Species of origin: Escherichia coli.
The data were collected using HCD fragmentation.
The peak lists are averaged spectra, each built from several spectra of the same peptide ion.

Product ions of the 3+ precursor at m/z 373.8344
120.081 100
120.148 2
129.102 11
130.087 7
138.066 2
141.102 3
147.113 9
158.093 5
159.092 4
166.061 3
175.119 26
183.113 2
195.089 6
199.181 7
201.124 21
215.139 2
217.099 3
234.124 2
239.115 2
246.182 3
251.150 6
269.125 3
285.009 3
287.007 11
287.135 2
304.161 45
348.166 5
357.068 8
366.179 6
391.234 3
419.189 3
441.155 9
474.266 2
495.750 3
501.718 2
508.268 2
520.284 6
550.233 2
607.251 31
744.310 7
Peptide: FDLHGMDER
Chance of being right: 99%
Molecular formula: C47H70N14O16S
Intensity explained: 65%
Protein: NADH-quinone oxidoreductase subunit C/D (nuoC, P33599)
Protein positions: 71-79
Order taken from the database: F1-L3
Fragment annotation: imm F 120.081, y2 304.161, y5 607.251, y1 175.119, internal-HGMD 441.155, y6 744.310, internal-DLH 366.179, internal-LH 251.150, internal-HG 195.089, y1-NH3 158.093, y3 419.189, y2-NH3 287.135, y4 550.233